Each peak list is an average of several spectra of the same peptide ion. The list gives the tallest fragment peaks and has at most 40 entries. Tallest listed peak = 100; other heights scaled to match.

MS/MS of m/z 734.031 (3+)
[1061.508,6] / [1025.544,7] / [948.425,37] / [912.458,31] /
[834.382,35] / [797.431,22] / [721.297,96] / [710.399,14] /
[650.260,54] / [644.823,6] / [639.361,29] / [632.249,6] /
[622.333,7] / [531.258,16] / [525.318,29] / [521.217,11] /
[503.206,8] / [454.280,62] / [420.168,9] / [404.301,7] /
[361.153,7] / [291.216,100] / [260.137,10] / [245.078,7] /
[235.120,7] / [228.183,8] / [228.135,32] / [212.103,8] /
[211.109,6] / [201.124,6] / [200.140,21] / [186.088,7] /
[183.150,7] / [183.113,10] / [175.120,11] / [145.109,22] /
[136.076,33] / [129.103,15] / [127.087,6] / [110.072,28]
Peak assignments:
y1 291.216
y2 454.280
y3 525.318
y4 639.361
y5 710.399
y6 797.431
y7 912.458
y8 1025.544
b1 260.137
b2 420.168
b3 521.217
b4 650.260
b5 721.297
b6 834.382
b7 948.425
b8 1061.508
y4-17 622.333
b3-18 503.206
b4-18 632.249
internal AN 186.088
internal LN-28 200.140
internal LN 228.135
Imm-Y 136.076
tag ion 145.109
Suggested sequence: [+144.1021]-DC[+57.0215]TEALNLNIDSANAYK[+144.1021]
Posterior probability: 99%
Modifications: an iTRAQ 4-plex tag on the N-terminus, carbamidomethylation on C2 and an iTRAQ 4-plex tag on K17
Formula: C87[13C]6H150N24[15N]2O33S
Theoretical neutral mass: 2199.0721 Da
Bonds covered: 16 of 16
Order taken from the database: none

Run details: The biological material was derived from Plasmodium falciparum. Fragmentation by HCD.